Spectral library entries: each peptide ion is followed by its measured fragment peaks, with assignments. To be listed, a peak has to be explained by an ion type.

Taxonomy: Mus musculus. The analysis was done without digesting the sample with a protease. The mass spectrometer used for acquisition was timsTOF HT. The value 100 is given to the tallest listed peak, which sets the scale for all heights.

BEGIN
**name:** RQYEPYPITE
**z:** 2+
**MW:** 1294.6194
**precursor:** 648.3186
249.109 [20] <y2>
294.183 [8] <int PIT-H2O>
312.193 [19] <int PIT>
419.197 [12] <b6++>
441.235 [4] <y4-H2O>
459.251 [22] <y4>
467.726 [15] <b7++>
574.787 [13] <b9++>
577.270 [9] <b4>
639.317 [6] <p-H2O++>
639.809 [7] <p-NH3++>
674.326 [9] <b5>
809.393 [9] <a6>
837.388 [100] <b6>
1019.532 [5] <a8>
1047.519 [31] <b8>
1148.571 [5] <b9>
END
Confidence: firm